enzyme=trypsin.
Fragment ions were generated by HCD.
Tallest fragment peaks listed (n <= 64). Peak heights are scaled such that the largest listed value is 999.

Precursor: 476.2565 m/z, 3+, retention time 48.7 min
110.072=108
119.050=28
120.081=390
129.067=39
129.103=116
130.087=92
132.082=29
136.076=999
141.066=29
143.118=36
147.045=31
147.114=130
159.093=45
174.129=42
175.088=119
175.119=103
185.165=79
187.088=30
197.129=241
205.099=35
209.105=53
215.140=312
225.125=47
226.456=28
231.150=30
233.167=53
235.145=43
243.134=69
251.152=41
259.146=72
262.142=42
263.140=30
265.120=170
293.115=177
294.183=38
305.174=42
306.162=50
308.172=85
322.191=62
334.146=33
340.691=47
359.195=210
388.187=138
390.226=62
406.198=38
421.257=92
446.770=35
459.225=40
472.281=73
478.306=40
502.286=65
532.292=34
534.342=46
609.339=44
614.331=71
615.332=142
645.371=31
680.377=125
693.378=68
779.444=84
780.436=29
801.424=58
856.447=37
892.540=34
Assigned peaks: 110.072 = H immonium, 129.103 = y1-H2O, 130.087 = y1-NH3, 136.076 = Y immonium, 147.114 = y1, 209.105 = AH internal, 215.140 = a2, 225.125 = b2-H2O, 243.134 = b2, 251.152 = HL internal, 262.142 = y2, 265.120 = YE-CO internal, 293.115 = YE internal, 305.174 = y5++, 308.172 = VAH internal, 322.191 = AHL internal, 340.691 = y6++, 359.195 = y3, 388.187 = b3-H2O, 390.226 = y7++, 406.198 = b3, 421.257 = LVAH internal, 446.770 = y8++, 472.281 = y4, 502.286 = y9-H2O++, 609.339 = y5, 680.377 = y6, 779.444 = y7, 892.540 = y8
Sequence: ELYELVAHLPDK
Assignment confidence: firm, 99%
Modifications: none; Chemical formula: C66H103N15O20; Monoisotopic mass: 1425.7504 Da; Precursor mass error: -1.9 ppm; Intensity explained: 61%; Backbone bonds with an ion: 10 of 11